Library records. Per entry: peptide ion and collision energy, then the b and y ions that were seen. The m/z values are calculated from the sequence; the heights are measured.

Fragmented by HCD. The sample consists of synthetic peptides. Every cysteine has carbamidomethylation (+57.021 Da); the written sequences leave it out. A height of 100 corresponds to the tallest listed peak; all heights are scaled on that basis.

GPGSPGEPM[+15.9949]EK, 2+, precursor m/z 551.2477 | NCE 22
147.113/1 [y1]
155.081/6 [b2]
212.103/3 [b3]
276.155/1 [y2]
299.135/66 [b4]
396.188/2 [b5]
402.184/11 [y7^2]
423.191/1 [y3]
445.700/3 [y8^2]
474.211/1 [y9^2]
520.244/14 [y4]
522.737/6 [y10^2]
582.252/8 [b7]
706.308/4 [y6]
803.360/100 [y7]
826.340/1 [b9]
890.392/4 [y8]
947.414/10 [y9]
955.383/2 [b10]

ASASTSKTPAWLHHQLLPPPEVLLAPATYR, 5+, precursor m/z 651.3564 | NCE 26
159.076/2 [b2]
175.119/2 [y1]
230.114/1 [b3]
304.164/40 [y5^2]
317.146/1 [b4]
338.182/1 [y2]
339.682/8 [y6^2]
396.224/1 [y7^2]
439.230/4 [y3]
452.766/1 [y8^2]
510.267/7 [y4]
535.271/4 [b15^3]
572.965/6 [b16^3]
607.320/100 [y5]
610.660/12 [b17^3]
615.348/2 [y11^2]
643.011/15 [b18^3]
663.874/3 [y12^2]
675.362/5 [b19^3]
678.357/28 [y6]
707.713/1 [b20^3]
712.401/6 [y13^2]
734.368/1 [b8]
738.373/1 [b14^2]
750.727/33 [b21^3]
783.750/19 [b22^3]
791.441/17 [y7]
802.402/3 [b15^2]
821.445/3 [b23^3]
858.944/6 [b16^2]
904.525/3 [y8]
915.487/40 [b17^2]
964.013/5 [b18^2]
1012.539/1 [b19^2]
1125.587/11 [b21^2]
1175.121/5 [b22^2]
1231.663/1 [b23^2]

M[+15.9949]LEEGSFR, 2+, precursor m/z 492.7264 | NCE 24
175.119/3 [y1]
261.127/47 [b2]
298.145/2 [y5^2]
322.187/6 [y2]
362.667/2 [y6^2]
390.169/24 [b3]
409.219/6 [y3]
419.209/1 [y7^2]
466.241/32 [y4]
519.212/8 [b4]
576.233/1 [b5]
595.283/53 [y5]
663.265/1 [b6]
724.326/100 [y6]
810.334/1 [b7]
837.410/13 [y7]

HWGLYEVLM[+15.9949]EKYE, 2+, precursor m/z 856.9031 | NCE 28
148.060/3 [y1]
311.124/22 [y2]
324.146/100 [b2]
381.167/8 [b3]
439.219/22 [y3]
443.216/5 [b7^2]
464.228/3 [y7^2]
494.251/22 [b4]
499.758/5 [b8^2]
568.261/15 [y4]
573.276/6 [b9^2]
657.314/13 [b5]
715.297/15 [y5]
783.376/25 [b12^2]
786.357/23 [b6]
788.374/5 [y12^2]
828.381/19 [y6]
885.425/39 [b7]
927.449/8 [y7]
998.509/42 [b8]
1056.492/9 [y8]
1145.545/18 [b9]
1219.555/7 [y9]
1274.587/20 [b10]
1332.639/5 [y10]
1389.661/27 [y11]
1402.682/5 [b11]
1575.740/10 [y12]

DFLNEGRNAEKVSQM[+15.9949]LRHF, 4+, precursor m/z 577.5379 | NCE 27
166.086/11 [y1]
263.103/21 [b2]
303.145/1 [y2]
376.187/2 [b3]
459.246/1 [y3]
467.732/2 [y7^2]
490.230/1 [b4]
517.266/2 [y8^2]
544.619/1 [y13^3]
563.627/7 [y14^3]
581.313/3 [y9^2]
606.641/8 [y15^3]
644.655/58 [y16^3]
645.835/2 [y10^2]
682.350/100 [y17^3]
687.344/1 [b12^2]
714.688/4 [b18^3]
731.372/1 [y18^3]
738.375/1 [y12^2]
934.456/1 [y7]

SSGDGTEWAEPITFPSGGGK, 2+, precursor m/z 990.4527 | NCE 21
147.113/1 [y1]
175.071/1 [b2]
204.134/1 [y2]
261.156/1 [y3]
318.177/3 [y4]
347.120/2 [b4]
404.141/1 [b5]
405.209/2 [y5]
502.262/65 [y6]
505.189/5 [b6]
634.231/15 [b7]
649.330/20 [y7]
673.841/1 [y13^2]
738.362/1 [y14^2]
750.378/22 [y8]
788.886/1 [y15^2]
817.396/4 [y16^2]
820.311/15 [b8]
863.462/1 [y9]
874.910/1 [y17^2]
891.348/20 [b9]
903.421/12 [y18^2]
946.937/1 [y19^2]
960.515/100 [y10]
1020.391/46 [b10]
1089.557/36 [y11]
1117.443/1 [b11]
1160.595/32 [y12]
1230.527/10 [b12]
1331.575/8 [b13]
1346.674/23 [y13]
1475.717/9 [y14]
1478.643/16 [b14]
1575.696/1 [b15]
1633.786/2 [y16]
1662.728/1 [b16]
1719.750/1 [b17]
1776.771/1 [b18]
1833.793/1 [b19]

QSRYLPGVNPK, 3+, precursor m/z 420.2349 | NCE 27
147.113/3 [y1]
186.603/1 [b3^2]
216.098/1 [b2]
244.166/20 [y2]
268.135/5 [b4^2]
306.179/79 [y6^2]
324.677/5 [b5^2]
358.208/10 [y3]
362.721/1 [y7^2]
372.199/6 [b3]
373.203/2 [b6^2]
401.714/1 [b7^2]
451.248/1 [b8^2]
457.277/5 [y4]
508.270/2 [b9^2]
514.298/42 [y5]
522.303/2 [y9^2]
535.262/24 [b4]
556.796/1 [b10^2]
565.819/11 [y10^2]
611.351/100 [y6]
648.346/29 [b5]
724.435/1 [y7]
802.421/1 [b7]
901.489/1 [b8]

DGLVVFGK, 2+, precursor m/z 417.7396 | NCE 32
147.113/14 [y1]
173.056/15 [b2]
204.134/64 [y2]
225.639/1 [y4^2]
275.173/1 [y5^2]
286.140/29 [b3]
331.715/1 [y6^2]
351.203/100 [y3]
360.226/1 [y7^2]
385.208/3 [b4]
450.271/59 [y4]
484.277/1 [b5]
549.340/57 [y5]
662.424/5 [y6]
719.445/2 [y7]